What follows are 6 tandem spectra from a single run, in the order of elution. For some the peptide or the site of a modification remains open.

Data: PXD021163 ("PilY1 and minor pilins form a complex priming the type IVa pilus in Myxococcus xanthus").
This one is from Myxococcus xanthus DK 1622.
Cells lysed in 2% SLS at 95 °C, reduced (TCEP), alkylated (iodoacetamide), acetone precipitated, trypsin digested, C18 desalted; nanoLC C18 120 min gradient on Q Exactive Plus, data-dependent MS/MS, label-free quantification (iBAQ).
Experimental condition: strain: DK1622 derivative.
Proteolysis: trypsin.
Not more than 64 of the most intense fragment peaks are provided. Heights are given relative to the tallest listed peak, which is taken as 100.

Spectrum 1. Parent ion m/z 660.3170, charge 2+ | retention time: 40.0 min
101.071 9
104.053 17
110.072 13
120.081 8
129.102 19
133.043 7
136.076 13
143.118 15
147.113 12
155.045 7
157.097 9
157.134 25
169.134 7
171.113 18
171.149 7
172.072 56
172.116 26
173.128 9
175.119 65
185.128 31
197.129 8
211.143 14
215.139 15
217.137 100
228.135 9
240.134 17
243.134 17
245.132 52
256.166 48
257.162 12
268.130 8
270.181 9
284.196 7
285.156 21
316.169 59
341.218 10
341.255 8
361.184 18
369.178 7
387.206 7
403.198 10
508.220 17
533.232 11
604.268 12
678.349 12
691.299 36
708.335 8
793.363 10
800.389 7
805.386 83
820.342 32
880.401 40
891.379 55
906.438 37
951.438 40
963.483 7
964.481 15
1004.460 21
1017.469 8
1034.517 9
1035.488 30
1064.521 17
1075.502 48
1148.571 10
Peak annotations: 175.12 (y1 +R); 361.18 (y3 +AD); 533.23 (y5 +GD); 604.27 (y6 +A); 691.30 (y7 +S); 820.34 (y8 +E); 891.38 (y9 +A); 1004.46 (y10 +L); 1075.50 (y11 +A); 245.13 (b2 +MI); 316.17 (b3 +A); 217.14 (a2); 256.17 (internal-ALA); 104.05 (imm. M)
Proposed peptide: MIALAESAGDADR (99%)
Elemental formula: C53H90N16O21S
Bonds covered: 9 of 12
Protein match: Adventurous gliding motility protein AgmK (agmK, Q1D2V1)
Location: 702-714
Order not shown by the fragments: M1-I2, G9-D10, A11-D12

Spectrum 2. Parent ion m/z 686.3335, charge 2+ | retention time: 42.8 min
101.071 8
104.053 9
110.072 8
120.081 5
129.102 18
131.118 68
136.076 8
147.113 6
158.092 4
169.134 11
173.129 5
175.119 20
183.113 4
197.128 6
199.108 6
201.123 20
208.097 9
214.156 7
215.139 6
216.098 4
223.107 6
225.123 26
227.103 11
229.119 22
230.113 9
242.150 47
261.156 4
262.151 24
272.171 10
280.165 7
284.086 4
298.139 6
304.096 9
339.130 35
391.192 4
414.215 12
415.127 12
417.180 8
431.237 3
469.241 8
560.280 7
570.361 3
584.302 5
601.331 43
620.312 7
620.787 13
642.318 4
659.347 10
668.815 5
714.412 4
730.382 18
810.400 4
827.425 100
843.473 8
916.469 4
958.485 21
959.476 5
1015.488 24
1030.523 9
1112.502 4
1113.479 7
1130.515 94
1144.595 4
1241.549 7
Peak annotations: none
Proposed peptide: none found

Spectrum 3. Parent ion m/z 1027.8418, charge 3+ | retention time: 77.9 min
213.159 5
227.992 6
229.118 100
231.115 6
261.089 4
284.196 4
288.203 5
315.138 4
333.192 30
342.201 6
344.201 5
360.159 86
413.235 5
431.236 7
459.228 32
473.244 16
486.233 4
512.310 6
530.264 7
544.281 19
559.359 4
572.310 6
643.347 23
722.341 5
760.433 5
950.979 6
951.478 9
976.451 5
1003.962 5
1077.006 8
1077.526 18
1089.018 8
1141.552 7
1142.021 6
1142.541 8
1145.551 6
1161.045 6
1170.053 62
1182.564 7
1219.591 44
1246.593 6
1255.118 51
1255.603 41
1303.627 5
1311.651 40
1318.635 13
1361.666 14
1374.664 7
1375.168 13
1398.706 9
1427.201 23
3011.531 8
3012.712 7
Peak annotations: none
Proposed peptide: unassigned

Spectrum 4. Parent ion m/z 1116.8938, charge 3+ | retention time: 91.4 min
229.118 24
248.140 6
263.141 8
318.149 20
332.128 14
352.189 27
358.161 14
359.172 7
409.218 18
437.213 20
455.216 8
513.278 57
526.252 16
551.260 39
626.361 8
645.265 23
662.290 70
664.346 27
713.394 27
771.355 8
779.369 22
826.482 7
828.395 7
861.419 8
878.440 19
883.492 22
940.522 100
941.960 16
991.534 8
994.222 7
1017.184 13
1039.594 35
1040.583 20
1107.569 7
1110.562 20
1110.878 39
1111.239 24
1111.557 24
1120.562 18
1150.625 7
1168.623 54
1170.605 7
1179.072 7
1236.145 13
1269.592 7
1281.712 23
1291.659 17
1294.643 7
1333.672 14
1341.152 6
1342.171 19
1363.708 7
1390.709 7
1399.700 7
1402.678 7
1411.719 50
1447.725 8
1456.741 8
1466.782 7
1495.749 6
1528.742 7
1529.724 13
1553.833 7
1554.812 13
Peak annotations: none
Proposed peptide: unassigned

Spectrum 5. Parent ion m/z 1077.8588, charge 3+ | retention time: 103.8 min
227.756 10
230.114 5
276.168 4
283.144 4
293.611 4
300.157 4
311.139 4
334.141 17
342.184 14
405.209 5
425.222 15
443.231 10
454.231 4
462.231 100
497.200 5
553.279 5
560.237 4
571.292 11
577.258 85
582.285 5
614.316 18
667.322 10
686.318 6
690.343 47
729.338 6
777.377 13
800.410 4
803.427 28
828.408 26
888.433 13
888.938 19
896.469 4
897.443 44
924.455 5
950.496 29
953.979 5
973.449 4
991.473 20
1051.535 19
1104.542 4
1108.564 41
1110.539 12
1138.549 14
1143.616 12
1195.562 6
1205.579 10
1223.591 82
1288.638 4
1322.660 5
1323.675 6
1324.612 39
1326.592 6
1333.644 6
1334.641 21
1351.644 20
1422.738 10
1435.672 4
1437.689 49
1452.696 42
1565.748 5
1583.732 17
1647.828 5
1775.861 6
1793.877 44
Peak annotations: none
Proposed peptide: none found

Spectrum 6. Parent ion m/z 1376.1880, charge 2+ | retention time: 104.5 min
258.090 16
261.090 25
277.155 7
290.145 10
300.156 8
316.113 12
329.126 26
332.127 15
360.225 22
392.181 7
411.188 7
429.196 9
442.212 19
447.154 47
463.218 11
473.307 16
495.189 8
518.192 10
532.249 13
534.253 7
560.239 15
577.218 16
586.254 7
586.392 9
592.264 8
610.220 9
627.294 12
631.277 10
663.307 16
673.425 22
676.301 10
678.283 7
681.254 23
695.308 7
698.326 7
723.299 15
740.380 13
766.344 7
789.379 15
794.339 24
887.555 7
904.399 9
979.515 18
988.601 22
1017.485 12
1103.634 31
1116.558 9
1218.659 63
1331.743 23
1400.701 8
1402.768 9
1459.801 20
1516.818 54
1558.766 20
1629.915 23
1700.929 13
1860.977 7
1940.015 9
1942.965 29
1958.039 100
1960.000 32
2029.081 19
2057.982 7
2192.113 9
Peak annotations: none
Proposed peptide: unidentified
Some peaks fit a peptide that may have been co-isolated: YTSTGALDPTWGTGGAVVLDLVGDDDR (2+), giving 290.15 (y2); 577.22 (y5); 789.38 (y7); 904.40 (y8); 1017.49 (y9); 1116.56 (y10); 1400.70 (y14); 1558.77 (y16); 2057.98 (y20)